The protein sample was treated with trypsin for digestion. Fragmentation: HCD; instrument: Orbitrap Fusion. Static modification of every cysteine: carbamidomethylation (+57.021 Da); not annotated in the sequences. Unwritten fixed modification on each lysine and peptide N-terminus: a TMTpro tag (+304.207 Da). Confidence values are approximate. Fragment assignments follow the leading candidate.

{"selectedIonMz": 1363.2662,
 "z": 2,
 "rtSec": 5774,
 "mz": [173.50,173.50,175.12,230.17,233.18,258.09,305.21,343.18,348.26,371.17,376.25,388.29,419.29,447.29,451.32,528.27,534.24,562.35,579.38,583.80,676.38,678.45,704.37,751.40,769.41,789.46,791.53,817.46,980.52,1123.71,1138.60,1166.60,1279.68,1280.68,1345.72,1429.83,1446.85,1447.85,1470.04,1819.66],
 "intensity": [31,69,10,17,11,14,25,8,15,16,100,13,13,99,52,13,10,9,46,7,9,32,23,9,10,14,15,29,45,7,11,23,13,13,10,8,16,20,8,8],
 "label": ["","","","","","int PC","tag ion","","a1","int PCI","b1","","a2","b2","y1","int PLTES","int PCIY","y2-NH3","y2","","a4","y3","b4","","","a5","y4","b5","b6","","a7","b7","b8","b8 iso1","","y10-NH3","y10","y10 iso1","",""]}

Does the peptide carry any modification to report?
None.

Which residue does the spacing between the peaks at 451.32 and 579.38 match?
The distance between the peaks is 128.06, which fits the residue mass of glutamine (Q), 128.06.

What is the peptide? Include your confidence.
1. AAPCIYWLPLTESQIVQK - 0.99

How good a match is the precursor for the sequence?
By calculation the m/z is 1363.2658, which means an error of +0.3 ppm.